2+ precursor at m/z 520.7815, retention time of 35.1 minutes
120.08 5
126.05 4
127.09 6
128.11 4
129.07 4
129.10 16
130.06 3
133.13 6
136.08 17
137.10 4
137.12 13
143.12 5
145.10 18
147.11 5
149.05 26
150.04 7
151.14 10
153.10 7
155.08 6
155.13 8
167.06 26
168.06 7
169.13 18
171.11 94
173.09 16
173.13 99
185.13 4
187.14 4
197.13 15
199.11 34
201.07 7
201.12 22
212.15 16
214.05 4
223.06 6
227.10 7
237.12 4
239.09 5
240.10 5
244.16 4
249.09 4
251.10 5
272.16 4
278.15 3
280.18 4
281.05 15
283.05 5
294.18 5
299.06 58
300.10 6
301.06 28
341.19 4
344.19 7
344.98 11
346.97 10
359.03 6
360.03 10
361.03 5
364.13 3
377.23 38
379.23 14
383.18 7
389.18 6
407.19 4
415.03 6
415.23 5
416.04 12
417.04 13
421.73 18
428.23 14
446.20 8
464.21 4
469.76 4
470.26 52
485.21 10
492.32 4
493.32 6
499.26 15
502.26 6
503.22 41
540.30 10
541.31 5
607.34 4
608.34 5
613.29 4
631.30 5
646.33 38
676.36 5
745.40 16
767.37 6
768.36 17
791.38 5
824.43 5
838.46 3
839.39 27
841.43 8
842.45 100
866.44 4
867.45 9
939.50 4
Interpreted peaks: [(155.13, "y1+"), (212.15, "y2+"), (341.19, "y3+"), (428.23, "y4+"), (499.26, "y5+"), (646.33, "y6+"), (745.40, "y7+"), (842.45, "y8+"), (421.73, "y8++"), (939.50, "y9+"), (470.26, "y9++"), (199.11, "b2+"), (137.12, "y1-H2O+"), (824.43, "y8-H2O+"), (278.15, "b3-H2O+"), (171.11, "a2+"), (294.18, "int PPV"), (344.19, "int PVF"), (415.23, "int PVFA"), (120.08, "immonium F")]
What it could be: {"TPPVFASEGK(+8)": "firm, 99%"}
Bonds covered: 9 of 9
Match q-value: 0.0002
Protein: Pseudouridylate synthase 7 homolog (PUS7, Q96PZ0)
Protein positions: 610-619
Residues whose order the peaks leave open: none

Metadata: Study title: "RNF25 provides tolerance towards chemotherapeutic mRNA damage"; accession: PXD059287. Sample source (organism): Homo sapiens. SILAC HAP1 lysates (RIPA, 500 mM NaCl, sonication) pooled 1:1:1, acetone precipitated, trypsin digested; diGly antibody or TiO2 enrichment, SCX fractionation, StageTips; nanoLC C18 55 cm, DDA top15 HCD on Orbitrap. Protein digestion was performed with trypsin. How were the spectra acquired? On Q Exactive Plus, using HCD.